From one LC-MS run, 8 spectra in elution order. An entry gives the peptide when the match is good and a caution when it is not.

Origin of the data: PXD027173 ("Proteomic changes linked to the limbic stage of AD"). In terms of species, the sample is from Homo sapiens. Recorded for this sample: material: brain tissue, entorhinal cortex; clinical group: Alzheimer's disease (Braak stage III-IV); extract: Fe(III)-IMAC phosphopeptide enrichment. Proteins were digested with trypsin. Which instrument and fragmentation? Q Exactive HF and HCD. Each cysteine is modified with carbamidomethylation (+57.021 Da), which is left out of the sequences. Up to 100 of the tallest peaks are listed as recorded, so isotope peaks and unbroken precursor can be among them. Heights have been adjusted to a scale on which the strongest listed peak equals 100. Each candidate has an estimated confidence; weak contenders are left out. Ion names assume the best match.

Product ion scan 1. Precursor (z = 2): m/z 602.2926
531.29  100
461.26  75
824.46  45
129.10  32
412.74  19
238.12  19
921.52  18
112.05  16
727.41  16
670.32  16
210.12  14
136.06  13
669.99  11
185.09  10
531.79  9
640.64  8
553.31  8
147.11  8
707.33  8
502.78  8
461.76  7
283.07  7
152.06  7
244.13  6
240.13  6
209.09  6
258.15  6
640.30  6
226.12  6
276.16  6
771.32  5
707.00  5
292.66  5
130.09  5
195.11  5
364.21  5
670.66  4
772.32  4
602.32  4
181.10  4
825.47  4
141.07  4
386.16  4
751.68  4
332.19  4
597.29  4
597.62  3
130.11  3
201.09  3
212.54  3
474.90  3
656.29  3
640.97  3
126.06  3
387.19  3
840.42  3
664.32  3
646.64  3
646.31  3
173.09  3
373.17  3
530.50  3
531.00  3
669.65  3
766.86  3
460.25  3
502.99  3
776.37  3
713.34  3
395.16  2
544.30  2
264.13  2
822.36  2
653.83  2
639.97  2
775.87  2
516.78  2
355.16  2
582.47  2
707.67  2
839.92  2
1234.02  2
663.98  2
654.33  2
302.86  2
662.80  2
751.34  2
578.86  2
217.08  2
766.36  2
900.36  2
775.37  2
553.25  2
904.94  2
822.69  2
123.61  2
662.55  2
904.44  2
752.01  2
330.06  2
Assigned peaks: 147.11 y1 +K | 332.19 y3 +GQ | 460.25 y4 +Q | 727.41 y7 +PAV | 364.21 y7^2 | 824.46 y8 +P | 412.74 y8^2 | 921.52 y9 +P | 461.26 y9^2 | 283.07 b2 +TT[Phospho] | 129.10 y1-18 | 130.09 y1-17 | 258.15 y2-17 | 502.78 y10-98^2 | 185.09 b2-98 | 553.31 p-98^2 | 130.11 y1-18 isotope | 461.76 y9^2 isotope | 825.47 y8 isotope
Likeliest peptide: TT[Phospho]PPPAVQGQK, 85%; T[Phospho]TPPPAVQGQK, 15%
Localization is not certain.

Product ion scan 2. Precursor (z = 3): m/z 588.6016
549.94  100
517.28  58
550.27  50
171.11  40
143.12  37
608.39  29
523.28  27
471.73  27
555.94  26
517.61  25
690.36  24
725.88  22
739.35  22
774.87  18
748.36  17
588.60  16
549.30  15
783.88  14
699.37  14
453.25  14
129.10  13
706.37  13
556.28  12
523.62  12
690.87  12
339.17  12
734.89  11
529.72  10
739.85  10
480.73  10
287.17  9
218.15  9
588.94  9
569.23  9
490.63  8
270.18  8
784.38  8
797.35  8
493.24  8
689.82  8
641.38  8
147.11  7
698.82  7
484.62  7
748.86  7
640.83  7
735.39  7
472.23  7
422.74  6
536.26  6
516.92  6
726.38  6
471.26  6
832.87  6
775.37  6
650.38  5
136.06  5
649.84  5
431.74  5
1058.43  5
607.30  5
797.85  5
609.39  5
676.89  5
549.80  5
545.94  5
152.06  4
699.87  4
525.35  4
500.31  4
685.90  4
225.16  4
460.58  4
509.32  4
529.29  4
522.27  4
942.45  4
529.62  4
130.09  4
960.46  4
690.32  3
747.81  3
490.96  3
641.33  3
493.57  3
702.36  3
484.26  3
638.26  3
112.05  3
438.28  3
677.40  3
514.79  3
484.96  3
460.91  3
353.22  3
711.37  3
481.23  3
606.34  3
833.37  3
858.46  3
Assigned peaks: 147.11 y1 +K | 218.15 y2 +A | 569.23 y5 +PSS[Phospho] | 1058.43 y9 | 529.72 y9^2 | 747.81 y12^2 +VRT[Phospho] | 797.35 y13^2 +V | 832.87 y14^2 +A | 171.11 b2 +VA | 270.18 b3 +V | 525.35 b5 +VR | 706.37 b6 +T[Phospho] | 514.79 b9^2 +PPK | 129.10 y1-18 | 130.09 y1-17 | 287.17 y3-98 | 471.26 y5-98 | 638.26 y6-98 | 960.46 y9-98 | 480.73 y9-98^2 | 698.82 y12-98^2 | 748.36 y13-98^2 | 783.88 y14-98^2 | 608.39 b6-98 | 353.22 b7-98^2 | 549.30 b10-98^2 | 143.12 a2 | 555.94 p-98^3 | 588.60 p^3 | 536.26 internal VVRT[Phospho] | 481.23 y9-98^2 isotope | 549.80 b10-98^2 isotope | 556.28 p-98^3 isotope | 588.94 p^3 isotope | 609.39 b6-98 isotope | 748.86 y13-98^2 isotope | 784.38 y14-98^2 isotope | 797.85 y13^2 isotope | 833.37 y14^2 isotope
Likeliest peptide: VAVVRT[Phospho]PPKS[Phospho]PSS[Phospho]AK, 80%; VAVVRT[Phospho]PPKS[Phospho]PS[Phospho]SAK, 20%
Localization is not certain.

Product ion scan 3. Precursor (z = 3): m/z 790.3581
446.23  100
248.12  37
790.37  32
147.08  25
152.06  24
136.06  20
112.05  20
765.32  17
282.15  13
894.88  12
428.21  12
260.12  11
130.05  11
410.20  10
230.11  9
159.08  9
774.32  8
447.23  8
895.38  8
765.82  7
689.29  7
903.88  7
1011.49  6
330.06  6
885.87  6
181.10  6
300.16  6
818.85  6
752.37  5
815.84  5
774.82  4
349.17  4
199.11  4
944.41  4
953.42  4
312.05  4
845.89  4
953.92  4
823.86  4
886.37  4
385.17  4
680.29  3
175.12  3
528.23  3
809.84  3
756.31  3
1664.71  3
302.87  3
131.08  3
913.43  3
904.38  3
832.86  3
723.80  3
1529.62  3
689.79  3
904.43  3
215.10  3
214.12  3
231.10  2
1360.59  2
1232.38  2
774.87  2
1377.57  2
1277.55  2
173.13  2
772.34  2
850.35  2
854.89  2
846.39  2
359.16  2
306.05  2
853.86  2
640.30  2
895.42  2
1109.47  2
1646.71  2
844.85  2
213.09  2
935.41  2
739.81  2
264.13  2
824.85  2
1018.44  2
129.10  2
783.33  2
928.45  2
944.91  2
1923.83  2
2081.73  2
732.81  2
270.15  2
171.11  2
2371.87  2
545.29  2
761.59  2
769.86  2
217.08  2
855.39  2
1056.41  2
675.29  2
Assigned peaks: 147.08 y1 +Q | 248.12 y2 +T | 349.17 y3 +T | 446.23 y4 +P | 545.29 y5 +V | 159.08 b2 +SA | 260.12 b3 +T | 428.21 b5 +PA | 928.45 b10 | 1109.47 b11 +T[Phospho] | 1277.55 b13 +PA | 818.85 b16^2 +TEE | 1923.83 b19 +STV | 130.05 y1-17 | 230.11 y2-18 | 231.10 y2-17 | 410.20 b5-18 | 1011.49 b11-98 | 1360.59 b14-18 | 769.86 b16-98^2 | 809.84 b16-18^2 | 903.88 b18-18^2 | 913.43 b19-98^2 | 953.42 b19-18^2 | 131.08 a2 | 171.11 internal TP-28 | 181.10 internal TP-18 | 199.11 internal TP | 217.08 internal TD | 270.15 internal ATP | 282.15 internal PTT-18 | 300.16 internal PTT | 385.17 internal PATD | 528.23 internal PATEE | 447.23 y4 isotope | 904.38 b18-18^2 isotope | 953.92 b19-18^2 isotope
Likeliest peptide: SATPATDGRAT[Phospho]PATEESTVPTTQ, 98%

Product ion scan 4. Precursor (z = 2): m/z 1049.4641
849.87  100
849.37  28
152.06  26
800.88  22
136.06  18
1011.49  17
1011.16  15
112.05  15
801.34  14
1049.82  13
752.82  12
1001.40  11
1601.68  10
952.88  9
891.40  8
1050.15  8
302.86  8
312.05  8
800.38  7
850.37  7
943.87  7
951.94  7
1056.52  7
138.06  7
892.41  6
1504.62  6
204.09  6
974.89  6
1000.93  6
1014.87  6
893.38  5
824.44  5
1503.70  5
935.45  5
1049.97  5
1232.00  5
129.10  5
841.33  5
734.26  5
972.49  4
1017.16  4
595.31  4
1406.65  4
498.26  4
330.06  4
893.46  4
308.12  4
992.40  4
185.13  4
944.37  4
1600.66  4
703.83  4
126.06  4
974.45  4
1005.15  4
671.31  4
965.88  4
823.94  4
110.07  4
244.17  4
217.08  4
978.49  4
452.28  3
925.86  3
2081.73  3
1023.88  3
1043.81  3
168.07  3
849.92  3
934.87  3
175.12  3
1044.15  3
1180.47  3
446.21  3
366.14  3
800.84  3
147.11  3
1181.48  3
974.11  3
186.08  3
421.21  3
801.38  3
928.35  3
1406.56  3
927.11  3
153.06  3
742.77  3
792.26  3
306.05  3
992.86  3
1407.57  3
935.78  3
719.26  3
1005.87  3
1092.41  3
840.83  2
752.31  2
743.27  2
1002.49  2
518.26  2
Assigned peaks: 147.11 y1 +K | 244.17 y2 +P | 1180.47 y10 | 1406.56 y12 +PE | 752.31 y13^2 +P | 1600.66 y14 +P | 800.84 y14^2 | 849.37 y15^2 +P | 185.13 b2 +AI | 498.26 b5 +ESP | 595.31 b6 +P | 129.10 y1-18 | 800.38 y15-98^2 | 1181.48 y10 isotope | 1407.57 y12 isotope
Likeliest peptide: AIESPPPPEPTPADCQS[Phospho]PK, 75%; AIESPPPPEPT[Phospho]PADCQSPK, 10%; none of these, 15%
Localization is not certain.

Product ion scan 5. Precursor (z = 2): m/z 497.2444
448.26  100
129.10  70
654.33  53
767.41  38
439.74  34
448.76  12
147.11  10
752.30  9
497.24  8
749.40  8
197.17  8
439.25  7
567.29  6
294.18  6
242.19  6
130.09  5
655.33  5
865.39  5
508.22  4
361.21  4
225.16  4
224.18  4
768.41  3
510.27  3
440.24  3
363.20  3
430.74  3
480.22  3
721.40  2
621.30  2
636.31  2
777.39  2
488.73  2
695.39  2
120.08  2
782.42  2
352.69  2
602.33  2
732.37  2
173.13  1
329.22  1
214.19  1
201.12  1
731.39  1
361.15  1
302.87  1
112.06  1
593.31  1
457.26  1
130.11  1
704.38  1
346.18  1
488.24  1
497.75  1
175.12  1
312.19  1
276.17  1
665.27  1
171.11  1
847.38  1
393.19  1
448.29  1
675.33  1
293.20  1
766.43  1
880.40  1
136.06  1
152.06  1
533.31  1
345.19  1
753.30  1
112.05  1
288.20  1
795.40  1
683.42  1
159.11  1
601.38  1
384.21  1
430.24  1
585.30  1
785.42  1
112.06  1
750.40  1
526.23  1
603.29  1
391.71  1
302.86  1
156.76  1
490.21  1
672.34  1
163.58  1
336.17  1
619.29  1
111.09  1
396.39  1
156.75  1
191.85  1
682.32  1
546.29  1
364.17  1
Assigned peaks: 147.11 y1 +K | 294.18 y2 +F | 665.27 y5 +GFS[Phospho] | 752.30 y6 +S | 865.39 y7 +L | 242.19 b2 +KL | 329.22 b3 +S | 533.31 b5 +GF | 847.38 b7 +S[Phospho]F | 129.10 y1-18 | 130.09 y1-17 | 276.17 y2-18 | 363.20 y3-98 | 510.27 y4-98 | 567.29 y5-98 | 654.33 y6-98 | 767.41 y7-98 | 384.21 y7-98^2 | 224.18 b2-18 | 225.16 b2-17 | 312.19 b3-17 | 602.33 b6-98 | 749.40 b7-98 | 214.19 a2 | 448.26 p-98^2 | 488.24 p-18^2 | 488.73 p-17^2 | 497.24 p^2 | 173.13 internal LS-28 | 201.12 internal LS | 120.08 immonium F | 130.11 y1-18 isotope | 448.76 p-98^2 isotope | 497.75 p^2 isotope | 655.33 y6-98 isotope | 750.40 b7-98 isotope | 753.30 y6 isotope | 768.41 y7-98 isotope
Likeliest peptide: KLSGFS[Phospho]FK, 99%

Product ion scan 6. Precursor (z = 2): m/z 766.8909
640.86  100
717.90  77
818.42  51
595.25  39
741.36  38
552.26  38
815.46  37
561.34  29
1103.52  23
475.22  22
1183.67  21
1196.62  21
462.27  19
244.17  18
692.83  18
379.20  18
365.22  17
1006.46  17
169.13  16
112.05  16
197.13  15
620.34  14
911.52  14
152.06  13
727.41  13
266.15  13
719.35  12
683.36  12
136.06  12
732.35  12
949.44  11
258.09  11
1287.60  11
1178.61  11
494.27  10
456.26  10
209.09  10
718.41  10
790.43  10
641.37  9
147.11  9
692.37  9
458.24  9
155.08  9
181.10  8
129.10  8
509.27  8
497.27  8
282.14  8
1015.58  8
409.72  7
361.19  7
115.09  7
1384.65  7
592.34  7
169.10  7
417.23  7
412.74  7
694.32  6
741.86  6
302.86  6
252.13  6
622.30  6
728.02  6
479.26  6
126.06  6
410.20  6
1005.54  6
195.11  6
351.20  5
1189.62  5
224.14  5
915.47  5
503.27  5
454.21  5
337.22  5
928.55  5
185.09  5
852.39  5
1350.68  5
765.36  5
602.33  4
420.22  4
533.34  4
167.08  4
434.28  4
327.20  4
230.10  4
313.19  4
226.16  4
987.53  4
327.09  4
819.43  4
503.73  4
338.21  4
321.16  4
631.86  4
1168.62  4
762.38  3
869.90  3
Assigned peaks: 147.11 y1 +K | 815.46 y8 | 928.55 y9 +L | 1015.58 y10 +S | 1183.67 y12 +PA | 592.34 y12^2 | 640.86 y13^2 +P | 1287.60 b13 | 129.10 y1-18 | 911.52 y9-17 | 456.26 y9-17^2 | 631.86 y13-18^2 | 155.08 b2-98 | 252.13 b3-98 | 420.22 b5-98 | 620.34 b7-98 | 1189.62 b13-98 | 717.90 p-98^2 | 266.15 internal PPA | 641.37 y13^2 isotope | 718.41 p-98^2 isotope
Likeliest peptide: AT[Phospho]PPASLPGSLTNVK, 99%

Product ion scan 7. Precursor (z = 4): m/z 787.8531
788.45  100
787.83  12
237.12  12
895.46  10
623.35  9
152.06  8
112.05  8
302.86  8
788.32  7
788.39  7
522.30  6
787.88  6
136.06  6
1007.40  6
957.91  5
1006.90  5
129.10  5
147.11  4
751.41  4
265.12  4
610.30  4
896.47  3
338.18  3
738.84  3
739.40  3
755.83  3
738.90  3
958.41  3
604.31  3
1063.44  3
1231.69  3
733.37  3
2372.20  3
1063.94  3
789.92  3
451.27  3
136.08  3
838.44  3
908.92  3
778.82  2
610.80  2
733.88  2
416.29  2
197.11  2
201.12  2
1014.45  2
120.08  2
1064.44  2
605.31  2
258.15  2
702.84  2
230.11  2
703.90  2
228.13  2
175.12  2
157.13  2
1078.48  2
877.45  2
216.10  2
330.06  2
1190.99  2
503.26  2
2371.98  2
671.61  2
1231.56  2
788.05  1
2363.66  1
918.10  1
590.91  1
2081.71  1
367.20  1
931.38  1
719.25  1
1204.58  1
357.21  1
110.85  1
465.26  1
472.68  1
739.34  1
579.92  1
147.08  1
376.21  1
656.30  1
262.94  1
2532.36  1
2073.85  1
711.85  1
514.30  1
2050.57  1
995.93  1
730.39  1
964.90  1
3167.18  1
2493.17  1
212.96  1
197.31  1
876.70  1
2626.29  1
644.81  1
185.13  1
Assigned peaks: 175.12 y1 +R | 338.18 y2 +Y | 451.27 y3 +L | 522.30 y4 +A | 623.35 y5 +T | 751.41 y6 +Q | 376.21 y6^2 | 838.44 y7 +S | 895.46 y8 +G | 265.12 b2 +TY | 1006.90 b16^2 | 671.61 b16^3 | 1063.44 b17^2 +L | 367.20 y6-18^2 | 877.45 y8-18 | 503.26 y9-18^2 | 957.91 b16-98^2 | 1014.45 b17-98^2 | 1078.48 b18-98^2 | 237.12 a2 | 258.15 internal GTV | 136.08 immonium Y | 896.47 y8 isotope | 958.41 b16-98^2 isotope | 1007.40 b16^2 isotope | 1063.94 b17^2 isotope | 1064.44 b17^2 2nd isotope
Likeliest peptide: TYY[Phospho]S[Phospho]PVYRSPN[Deamidated]HGTVELQGSQTALYR, 90%

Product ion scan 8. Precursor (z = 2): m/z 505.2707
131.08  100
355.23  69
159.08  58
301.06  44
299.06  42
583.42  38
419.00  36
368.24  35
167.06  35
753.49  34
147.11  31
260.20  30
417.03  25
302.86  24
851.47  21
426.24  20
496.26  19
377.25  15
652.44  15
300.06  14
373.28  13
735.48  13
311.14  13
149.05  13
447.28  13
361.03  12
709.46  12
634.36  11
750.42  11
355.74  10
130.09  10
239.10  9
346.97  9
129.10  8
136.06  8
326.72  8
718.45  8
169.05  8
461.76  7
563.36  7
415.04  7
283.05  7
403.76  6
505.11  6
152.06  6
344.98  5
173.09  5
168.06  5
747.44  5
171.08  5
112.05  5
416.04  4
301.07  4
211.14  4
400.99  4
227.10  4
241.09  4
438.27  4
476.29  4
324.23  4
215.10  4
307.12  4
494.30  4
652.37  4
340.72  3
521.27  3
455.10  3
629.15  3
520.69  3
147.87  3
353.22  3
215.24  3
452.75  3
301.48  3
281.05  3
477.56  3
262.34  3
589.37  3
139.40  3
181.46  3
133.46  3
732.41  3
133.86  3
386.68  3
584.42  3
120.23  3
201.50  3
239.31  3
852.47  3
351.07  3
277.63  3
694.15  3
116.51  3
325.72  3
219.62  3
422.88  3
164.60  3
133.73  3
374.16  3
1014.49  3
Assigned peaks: 147.11 y1 +K | 260.20 y2 +L | 373.28 y3 +I | 583.42 y5 +PI | 750.42 y6 +S[Phospho] | 851.47 y7 +T | 426.24 y7^2 | 461.76 y8^2 +A | 159.08 b2 +SA | 129.10 y1-18 | 130.09 y1-17 | 652.44 y6-98 | 732.41 y6-18 | 326.72 y6-98^2 | 753.49 y7-98 | 377.25 y7-98^2 | 452.75 y8-18^2 | 652.37 b7-98 | 131.08 a2 | 496.26 p-18^2 | 324.23 internal PII | 584.42 y5 isotope | 852.47 y7 isotope
Likeliest peptide: SATS[Phospho]PIILK, 99%